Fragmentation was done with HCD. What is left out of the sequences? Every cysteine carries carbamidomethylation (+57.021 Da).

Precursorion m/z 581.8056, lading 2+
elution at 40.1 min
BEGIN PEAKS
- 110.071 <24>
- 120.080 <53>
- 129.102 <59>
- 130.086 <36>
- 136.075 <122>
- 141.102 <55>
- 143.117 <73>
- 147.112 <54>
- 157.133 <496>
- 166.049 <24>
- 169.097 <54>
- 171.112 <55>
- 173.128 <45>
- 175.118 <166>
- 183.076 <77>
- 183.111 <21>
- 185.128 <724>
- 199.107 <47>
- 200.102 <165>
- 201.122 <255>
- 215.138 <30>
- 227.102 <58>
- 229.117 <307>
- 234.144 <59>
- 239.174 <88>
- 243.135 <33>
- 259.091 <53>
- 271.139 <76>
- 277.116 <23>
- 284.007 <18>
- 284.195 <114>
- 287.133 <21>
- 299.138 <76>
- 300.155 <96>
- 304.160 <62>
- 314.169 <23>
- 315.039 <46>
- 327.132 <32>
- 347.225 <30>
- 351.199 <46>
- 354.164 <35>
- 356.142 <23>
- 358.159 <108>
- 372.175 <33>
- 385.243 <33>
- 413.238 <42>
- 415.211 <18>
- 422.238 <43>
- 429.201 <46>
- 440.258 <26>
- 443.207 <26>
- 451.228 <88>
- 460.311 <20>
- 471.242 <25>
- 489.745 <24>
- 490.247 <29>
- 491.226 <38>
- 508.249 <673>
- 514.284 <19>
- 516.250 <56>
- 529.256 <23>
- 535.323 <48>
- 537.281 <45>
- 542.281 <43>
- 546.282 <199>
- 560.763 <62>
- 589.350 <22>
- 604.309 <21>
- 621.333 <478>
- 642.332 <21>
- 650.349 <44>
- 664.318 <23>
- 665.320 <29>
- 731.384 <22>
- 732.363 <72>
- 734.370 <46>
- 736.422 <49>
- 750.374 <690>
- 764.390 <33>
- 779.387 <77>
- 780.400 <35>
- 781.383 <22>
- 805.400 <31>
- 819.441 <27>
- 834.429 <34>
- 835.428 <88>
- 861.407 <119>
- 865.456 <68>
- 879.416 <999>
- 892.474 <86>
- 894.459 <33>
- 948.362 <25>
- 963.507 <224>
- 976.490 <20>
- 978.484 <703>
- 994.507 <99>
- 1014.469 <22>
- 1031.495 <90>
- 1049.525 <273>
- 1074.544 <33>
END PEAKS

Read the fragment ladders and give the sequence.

Taking the precursor at m/z 581.8056 with its charge of 2+, we get a neutral mass of 1161.597 Da.

y series read C-terminus first; origin at water plus a proton (19.018):
y1 175.118: +156.100 = R
y2 304.160: +129.042 = E
y3 451.228: +147.068 = F
y4 508.249: +57.021 = G
y5 621.333: +113.084 = L/I
y6 750.374: +129.041 = E
y7 879.416: +129.042 = E
y8 978.484: +99.068 = V
y9 1049.525: +71.041 = A
Beyond the last y ion, up to the whole peptide (MH+): 113.08 = L/I

b series, reading in from the N-terminus, initial value a proton (1.007):
b2 185.128: +184.121 = a gap that could be A + L/I
b3 284.195: +99.067 = V
b4 413.238: +129.043 = E
b5 542.281: +129.043 = E

The peptide that matches is LAVEELGFER, with a calculated mass of 1161.603 Da. Telling L from I takes more than these masses.

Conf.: 99%
Ions assigned: [(120.080, "immonium F"), (143.117, "int. AV-CO"), (157.133, "a2"), (171.112, "int. AV"), (175.118, "y1"), (185.128, "b2"), (201.122, "int. VE-CO"), (229.117, "int. VE"), (259.091, "int. EE"), (277.116, "int. FE"), (284.195, "b3"), (287.133, "y2-NH3"), (300.155, "int. AVE"), (304.160, "y2"), (354.164, "int. EEL-H2O"), (358.159, "int. VEE"), (372.175, "int. EEL"), (385.243, "a4"), (413.238, "b4"), (451.228, "y3"), (471.242, "int. VEEL"), (489.745, "y8++"), (490.247, "y8++ iso1"), (491.226, "y4-NH3"), (508.249, "y4"), (514.284, "a5"), (542.281, "b5"), (604.309, "y5-NH3"), (621.333, "y5"), (732.363, "y6-H2O"), (750.374, "y6"), (861.407, "y7-H2O"), (879.416, "y7"), (978.484, "y8"), (1049.525, "y9")]